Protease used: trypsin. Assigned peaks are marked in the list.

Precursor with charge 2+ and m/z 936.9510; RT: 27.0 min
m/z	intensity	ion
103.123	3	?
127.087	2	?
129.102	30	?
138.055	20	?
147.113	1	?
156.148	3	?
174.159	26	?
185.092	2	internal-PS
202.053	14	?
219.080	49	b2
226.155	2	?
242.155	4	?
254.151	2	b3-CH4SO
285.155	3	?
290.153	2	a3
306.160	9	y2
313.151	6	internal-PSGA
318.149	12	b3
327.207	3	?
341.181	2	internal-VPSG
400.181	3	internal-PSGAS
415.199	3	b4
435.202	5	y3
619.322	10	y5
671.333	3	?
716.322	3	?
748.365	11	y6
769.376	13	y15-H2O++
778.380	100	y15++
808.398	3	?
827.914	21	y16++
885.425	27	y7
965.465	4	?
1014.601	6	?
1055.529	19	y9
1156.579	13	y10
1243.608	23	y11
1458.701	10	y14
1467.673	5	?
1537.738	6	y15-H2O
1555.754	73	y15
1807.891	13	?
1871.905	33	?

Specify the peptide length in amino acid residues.
The peptide is 18 residues long.

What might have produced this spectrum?
AM(+15.99)VPSGASTGIHEALEMR
Assignment confidence: 99%

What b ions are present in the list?
b2, b3 and b4.

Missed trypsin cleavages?
Missed sites: 0.